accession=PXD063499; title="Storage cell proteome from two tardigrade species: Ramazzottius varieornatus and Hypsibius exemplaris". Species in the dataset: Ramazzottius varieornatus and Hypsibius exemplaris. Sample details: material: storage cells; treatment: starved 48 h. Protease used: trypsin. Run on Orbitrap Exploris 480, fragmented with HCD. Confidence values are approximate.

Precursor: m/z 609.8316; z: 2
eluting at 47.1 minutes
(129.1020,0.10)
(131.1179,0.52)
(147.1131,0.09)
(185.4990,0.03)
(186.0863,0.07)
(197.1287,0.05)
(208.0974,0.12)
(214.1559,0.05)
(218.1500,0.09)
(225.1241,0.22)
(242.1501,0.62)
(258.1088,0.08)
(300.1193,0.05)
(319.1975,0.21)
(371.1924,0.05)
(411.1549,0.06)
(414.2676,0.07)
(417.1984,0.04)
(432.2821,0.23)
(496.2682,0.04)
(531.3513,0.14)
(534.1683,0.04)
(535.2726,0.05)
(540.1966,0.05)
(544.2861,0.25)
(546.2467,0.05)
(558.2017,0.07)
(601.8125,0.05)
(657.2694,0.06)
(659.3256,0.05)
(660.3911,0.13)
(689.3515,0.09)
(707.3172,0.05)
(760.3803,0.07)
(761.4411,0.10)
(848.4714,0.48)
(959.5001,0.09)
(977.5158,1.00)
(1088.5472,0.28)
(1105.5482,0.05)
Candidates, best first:
#1 LQESTEVLTAK [secure]
Modified residues: none
Calculated monoisotopic mass: 1217.6503 Da
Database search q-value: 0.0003
Species: Ramazzottius varieornatus
Measured neutral mass: 1217.649 Da
Matched peaks:
y1-H2O+: 129.1020
y1+: 147.1131
a2+: 214.1559
y2+: 218.1500
b2-NH3+: 225.1241
b2+: 242.1501
internal-QE: 258.1088
y3+: 319.1975
b3+: 371.1924
y4-H2O+: 414.2676
internal-STEV: 417.1984
y4+: 432.2821
y5+: 531.3513
y10-H2O++: 544.2861
y6+: 660.3911
y7+: 761.4411
y8+: 848.4714
y9-H2O+: 959.5001
y9+: 977.5158
y10-NH3+: 1088.5472